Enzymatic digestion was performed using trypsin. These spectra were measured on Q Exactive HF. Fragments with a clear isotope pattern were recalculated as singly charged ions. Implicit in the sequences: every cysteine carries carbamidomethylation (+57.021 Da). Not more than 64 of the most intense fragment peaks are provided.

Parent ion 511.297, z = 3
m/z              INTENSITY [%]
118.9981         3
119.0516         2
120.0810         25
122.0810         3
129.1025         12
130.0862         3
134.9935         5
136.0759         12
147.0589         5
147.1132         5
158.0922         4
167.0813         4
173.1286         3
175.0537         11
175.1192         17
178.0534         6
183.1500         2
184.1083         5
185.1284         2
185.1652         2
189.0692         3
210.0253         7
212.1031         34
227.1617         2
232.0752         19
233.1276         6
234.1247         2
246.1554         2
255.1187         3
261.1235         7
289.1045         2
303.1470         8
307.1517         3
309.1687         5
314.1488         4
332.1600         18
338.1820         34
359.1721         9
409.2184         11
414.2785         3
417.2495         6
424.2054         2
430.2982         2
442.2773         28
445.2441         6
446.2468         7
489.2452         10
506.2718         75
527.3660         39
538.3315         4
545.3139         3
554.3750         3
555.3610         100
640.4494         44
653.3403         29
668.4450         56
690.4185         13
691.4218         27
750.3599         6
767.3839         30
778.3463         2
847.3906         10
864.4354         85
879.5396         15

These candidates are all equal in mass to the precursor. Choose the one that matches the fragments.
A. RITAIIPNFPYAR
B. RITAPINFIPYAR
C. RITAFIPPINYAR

Best fit: A
The b and y ion matches total 11 for A, 5 for B and 4 for C.

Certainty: 0.99
Peaks accounted for:
- 120.0810: imm F
- 136.0759: imm Y
- 158.0922: y1-NH3
- 175.1192: y1
- 184.1083: internal-PN-CO
- 185.1284: internal-AI
- 212.1031: internal-PN
- 233.1276: internal-PY-CO
- 246.1554: y2
- 261.1235: internal-PY
- 332.1600: internal-PYA
- 359.1721: internal-PNF
- 409.2184: y3
- 424.2054: y7-NH3(2+)
- 442.2773: b4
- 489.2452: y4-NH3
- 506.2718: y4
- 527.3660: a5
- 538.3315: b5-NH3
- 555.3610: b5
- 640.4494: a6
- 653.3403: y5
- 668.4450: b6
- 750.3599: y6-NH3
- 767.3839: y6
- 864.4354: y7
- 879.5396: b8